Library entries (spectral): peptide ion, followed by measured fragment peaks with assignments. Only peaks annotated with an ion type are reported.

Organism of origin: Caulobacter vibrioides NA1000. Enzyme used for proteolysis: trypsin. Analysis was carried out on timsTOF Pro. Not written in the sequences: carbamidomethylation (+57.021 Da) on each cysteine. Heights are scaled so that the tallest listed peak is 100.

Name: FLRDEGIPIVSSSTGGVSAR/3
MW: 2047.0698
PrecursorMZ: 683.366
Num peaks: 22
316.166 7 y3-NH3+
350.678 6 b6-H2O++
432.251 5 y4+
455.748 5 b8-H2O++
489.271 7 y5+
514.281 5 b4-H2O+
546.302 45 y6+
614.330 5 b11++
630.323 5 y7-NH3+
647.351 54 y7+
690.360 8 a6+
701.374 5 b13++
718.351 32 b6+
734.384 17 y8+
803.441 38 a7+
821.413 27 y9+
831.440 70 b7+
890.438 4 y10-H2O+
908.443 100 y10+
928.490 31 b8+
1007.506 35 y11+
1041.579 41 b9+
Assignment confidence: almost certain

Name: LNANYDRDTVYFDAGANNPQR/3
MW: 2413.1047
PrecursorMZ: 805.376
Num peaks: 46
228.133 5 b2+
283.142 5 internal-YF-CO
311.141 6 internal-YF
400.230 44 y3+
413.211 10 b4+
426.167 17 internal-YFD
514.274 15 y4+
523.232 11 b9-H2O++
611.290 4 y5-NH3+
626.789 14 y11++
628.315 42 y5+
663.310 23 b11++
699.352 24 y6+
728.332 7 b12-NH3++
739.348 7 y7-NH3+
756.375 100 y7+
810.386 5 y8-NH3+
827.411 40 y8+
829.882 5 b14++
942.439 51 y9+
1035.486 8 a9+
1063.483 22 b9+
1089.506 46 y10+
1134.557 18 a10+
1144.533 15 b10-H2O+
1145.521 6 b10-NH3+
1162.552 54 b10+
1234.551 4 y11-H2O+
1252.572 8 y11+
1307.591 10 b11-H2O+
1325.617 27 b11+
1444.690 8 a12+
1472.688 9 b12+
1570.689 8 b13-NH3+
1587.714 42 b13+
1640.733 8 b14-H2O+
1697.753 4 b15-H2O+
1715.769 7 b15+
1786.823 7 b16+
1838.841 6 y16+
1900.850 10 b17+
2001.916 10 y17+
2014.891 22 b18+
2115.958 15 y18+
2186.987 39 y19+
2283.013 4 y20-H2O+
Assignment confidence: almost certain

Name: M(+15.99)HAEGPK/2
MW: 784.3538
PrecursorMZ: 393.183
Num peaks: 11
221.102 52 b2-CH4SO+
285.100 13 b2+
301.187 42 y3+
319.663 56 y6++
320.135 12 b6++
356.138 13 b3+
412.212 10 y4-H2O+
430.236 17 y4+
478.203 32 b5-CH4SO+
501.264 100 y5+
542.202 40 b5+
Assignment confidence: almost certain

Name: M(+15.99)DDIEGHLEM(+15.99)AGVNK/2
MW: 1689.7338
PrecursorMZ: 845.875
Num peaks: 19
244.128 2 y2-NH3+
378.098 4 b3+
417.245 2 y4+
488.280 2 y5+
591.792 1 y11-H2O++
620.225 6 b5+
635.314 9 y6+
666.268 2 b12++
764.363 3 y7+
772.355 1 y14++
814.306 4 b7+
836.873 2 p-H2O++
877.436 2 y8+
950.508 6 y9-CH4SO+
1014.519 2 y9+
1071.519 7 y10+
1200.575 5 y11+
1428.685 3 y13+
1690.737 100 p+
Assignment confidence: almost certain